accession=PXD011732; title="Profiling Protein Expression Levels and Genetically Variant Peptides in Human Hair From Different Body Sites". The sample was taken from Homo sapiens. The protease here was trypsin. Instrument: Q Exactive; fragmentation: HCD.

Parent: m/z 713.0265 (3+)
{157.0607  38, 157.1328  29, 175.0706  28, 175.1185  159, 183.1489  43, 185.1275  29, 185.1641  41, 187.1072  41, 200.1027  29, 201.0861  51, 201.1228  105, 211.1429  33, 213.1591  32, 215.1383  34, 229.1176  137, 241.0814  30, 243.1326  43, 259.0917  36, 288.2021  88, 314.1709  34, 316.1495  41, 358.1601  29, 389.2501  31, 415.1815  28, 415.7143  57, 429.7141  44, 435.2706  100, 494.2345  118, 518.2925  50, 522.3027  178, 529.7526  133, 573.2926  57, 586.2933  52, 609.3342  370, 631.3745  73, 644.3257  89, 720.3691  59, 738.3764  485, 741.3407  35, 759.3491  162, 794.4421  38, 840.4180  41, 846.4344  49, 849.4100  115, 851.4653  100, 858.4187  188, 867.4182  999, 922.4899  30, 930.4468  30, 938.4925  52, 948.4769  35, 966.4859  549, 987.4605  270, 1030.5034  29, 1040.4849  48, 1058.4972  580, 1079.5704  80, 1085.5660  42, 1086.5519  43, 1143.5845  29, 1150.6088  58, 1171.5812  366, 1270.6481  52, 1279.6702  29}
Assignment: KSDLEAN[Deamidated]VEALVEESSFLR
How sure: 0.99
Runners-up: none
Modified residues: deamidation on N7 | Elemental formula: C92H149N23O35 | Calculated mass: 2136.0586 Da | Explained intensity: 89% | Cleavages seen: 14 of 18 | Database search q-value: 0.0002 | Protein match: Keratin, type II cuticular Hb5 (KRT85, P78386) | Organism: Homo sapiens
Annotation:
y1 175.1185
y2 288.2021
y3 435.2706
y4 522.3027
y5 609.3342
y6 738.3764
y7 867.4182
y8 966.4859
y9 1079.5704
y10 1150.6088
b5 573.2926
b6 644.3257
b7 759.3491
b8 858.4187
b8++ 429.7141
b9 987.4605
b9++ 494.2345
b10 1058.4972
b10++ 529.7526
b11 1171.5812
b11++ 586.2933
b12 1270.6481
y6-H2O 720.3691
y7-H2O 849.4100
y8-H2O 948.4769
b7-H2O 741.3407
b10-H2O 1040.4849
a10 1030.5034
a11 1143.5845
int SS-H2O 157.0607
int AL-CO 157.1328
int SS 175.0706
int AL 185.1275
int LV-CO 185.1641
int EA 201.0861
int DL-CO 201.1228
int LV 213.1591
int LE-CO 215.1383
int DL 229.1176
int EE-H2O 241.0814
int LE 243.1326
int EE 259.0917
int LEA 314.1709
int SDL 316.1495
int DLE 358.1601
int EAN[Deamidated]V 415.1815